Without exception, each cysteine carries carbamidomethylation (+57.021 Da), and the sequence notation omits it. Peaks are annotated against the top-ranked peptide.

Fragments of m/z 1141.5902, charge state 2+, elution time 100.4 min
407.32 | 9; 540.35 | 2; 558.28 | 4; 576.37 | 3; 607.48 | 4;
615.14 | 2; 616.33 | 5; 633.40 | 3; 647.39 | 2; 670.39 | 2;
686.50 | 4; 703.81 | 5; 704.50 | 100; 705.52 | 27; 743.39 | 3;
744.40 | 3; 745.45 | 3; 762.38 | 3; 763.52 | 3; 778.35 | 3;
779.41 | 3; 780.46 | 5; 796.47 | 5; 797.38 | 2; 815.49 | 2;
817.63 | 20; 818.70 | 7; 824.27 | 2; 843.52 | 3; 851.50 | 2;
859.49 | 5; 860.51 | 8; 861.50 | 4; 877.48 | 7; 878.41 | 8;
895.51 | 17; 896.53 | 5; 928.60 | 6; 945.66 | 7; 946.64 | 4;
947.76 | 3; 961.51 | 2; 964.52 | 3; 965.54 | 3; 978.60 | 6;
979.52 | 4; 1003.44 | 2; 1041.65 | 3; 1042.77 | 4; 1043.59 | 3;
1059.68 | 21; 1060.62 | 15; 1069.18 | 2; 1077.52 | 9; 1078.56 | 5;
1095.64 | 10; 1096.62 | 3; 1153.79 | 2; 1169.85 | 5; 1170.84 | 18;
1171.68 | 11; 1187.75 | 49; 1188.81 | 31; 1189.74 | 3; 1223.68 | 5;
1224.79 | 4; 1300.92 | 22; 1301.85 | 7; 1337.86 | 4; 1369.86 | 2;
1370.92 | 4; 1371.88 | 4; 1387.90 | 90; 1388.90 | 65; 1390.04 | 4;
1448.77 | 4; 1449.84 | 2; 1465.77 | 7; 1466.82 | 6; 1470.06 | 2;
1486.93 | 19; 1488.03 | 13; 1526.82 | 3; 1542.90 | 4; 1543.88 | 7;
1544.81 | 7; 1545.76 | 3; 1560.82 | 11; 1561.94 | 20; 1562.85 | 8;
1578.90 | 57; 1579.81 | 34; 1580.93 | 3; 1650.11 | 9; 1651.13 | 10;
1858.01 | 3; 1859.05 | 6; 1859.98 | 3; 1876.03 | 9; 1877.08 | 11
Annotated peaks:
- y3+ +FLK, 407.32
- y5+ +SL, 607.48
- y6+ +P, 704.50
- y7+ +I, 817.63
- y8+ +Q, 945.66
- y9+ +N, 1059.68
- y10+ +Q, 1187.75
- y11+ +I, 1300.92
- y12+ +S, 1387.90
- y13+ +V, 1486.93
- y14+ +Y, 1650.11
- b6+, 633.40
- b7+ +Y, 796.47
- b8+ +V, 895.51
- b10+ +SI, 1095.64
- b11+ +Q, 1223.68
- b13+ +NQ, 1465.77
- b14+ +I, 1578.90
- b17+ +PSL, 1876.03
- y6-H2O+, 686.50
- y8-NH3+, 928.60
- y9-H2O+, 1041.65
- y9-NH3+, 1042.77
- y10-H2O+, 1169.85
- y10-NH3+, 1170.84
- y12-H2O+, 1369.86
- y12-NH3+, 1370.92
- b6-NH3+, 616.33
- b7-H2O+, 778.35
- b8-H2O+, 877.48
- b8-NH3+, 878.41
- b9-H2O+, 964.52
- b10-H2O+, 1077.52
- b13-NH3+, 1448.77
- b14-H2O+, 1560.82
- b14-NH3+, 1561.94
- b17-H2O+, 1858.01
- b17-NH3+, 1859.05
- y6+ isotope, 705.52
- b7+ isotope, 797.38
- y7+ isotope, 818.70
- b8+ isotope, 896.53
- y9-NH3+ isotope, 1043.59
- y9+ isotope, 1060.62
- b10+ isotope, 1096.62
- y10-NH3+ isotope, 1171.68
- y10+ isotope, 1188.81
- b11+ isotope, 1224.79
- y11+ isotope, 1301.85
- y12-NH3+ isotope, 1371.88
- y12+ isotope, 1388.90
- b13-NH3+ isotope, 1449.84
- b13+ isotope, 1466.82
- y13+ isotope, 1488.03
- b14-NH3+ isotope, 1562.85
- b14+ isotope, 1579.81
- y14+ isotope, 1651.13
- b17-NH3+ isotope, 1859.98
- b17+ isotope, 1877.08
ID: DSSTNQYVSIQNQIPSLFLK
Conf.: 0.99
Modifications: none
Explained intensity: 86%
Bond coverage: 11 of 19
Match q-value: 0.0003
Protein match: Protein p97 cilium adhesin (P97, Q601L9)
Order not shown by the fragments: D1-Q6, S16-L17, F18-K20

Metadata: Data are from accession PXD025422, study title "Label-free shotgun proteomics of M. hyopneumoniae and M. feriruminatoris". Species in the dataset: Mesomycoplasma hyopneumoniae 232 and Mycoplasma feriruminatoris. Sample conditions: strain: 232; material: cells; medium: Hayflick medium without glucose with 0.5% sodium pyruvate; time: 48 h growth. Proteolysis was carried out with trypsin. Instrument = LTQ Orbitrap Velos; fragmentation = CID. MS2 resolution: low (0.5 m/z tolerance).